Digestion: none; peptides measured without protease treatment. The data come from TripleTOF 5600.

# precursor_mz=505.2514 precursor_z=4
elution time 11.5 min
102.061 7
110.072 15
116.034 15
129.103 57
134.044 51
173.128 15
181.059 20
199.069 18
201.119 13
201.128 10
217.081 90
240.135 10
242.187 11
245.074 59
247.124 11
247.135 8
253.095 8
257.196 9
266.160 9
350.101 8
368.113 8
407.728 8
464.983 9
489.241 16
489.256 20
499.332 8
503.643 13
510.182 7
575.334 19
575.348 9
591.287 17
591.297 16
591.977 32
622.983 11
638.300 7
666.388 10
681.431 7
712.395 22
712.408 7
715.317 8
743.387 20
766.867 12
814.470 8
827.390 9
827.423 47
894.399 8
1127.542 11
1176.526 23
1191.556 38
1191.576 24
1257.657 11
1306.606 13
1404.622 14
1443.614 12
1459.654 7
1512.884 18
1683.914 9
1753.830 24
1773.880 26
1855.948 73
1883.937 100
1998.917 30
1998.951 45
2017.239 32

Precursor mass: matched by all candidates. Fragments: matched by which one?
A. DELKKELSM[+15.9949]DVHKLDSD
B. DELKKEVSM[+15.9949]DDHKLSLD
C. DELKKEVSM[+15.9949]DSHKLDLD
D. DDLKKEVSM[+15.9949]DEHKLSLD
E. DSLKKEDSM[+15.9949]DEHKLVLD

DELKKEVSM[+15.9949]DDHKLSLD, choice B.

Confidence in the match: firm
Labelled peaks: 110.072 = imm(H) | 116.034 = y1-H2O | 134.044 = y1 | 217.081 = a2 | 242.187 = internal LK | 245.074 = b2 | 247.124 = y2 | 257.196 = internal KK | 266.160 = internal HK | 350.101 = internal SM[+15.9949]D | 575.334 = y5 | 591.287 = b15+++ | 591.977 = y15+++ | 638.300 = y11++ | 712.395 = y6 | 743.387 = b6 | 766.867 = y13++ | 827.423 = y7 | 1176.526 = y10 | 1191.556 = b10 | 1306.606 = b11 | 1404.622 = y12 | 1443.614 = b12 | 1753.830 = b15-H2O | 1773.880 = y15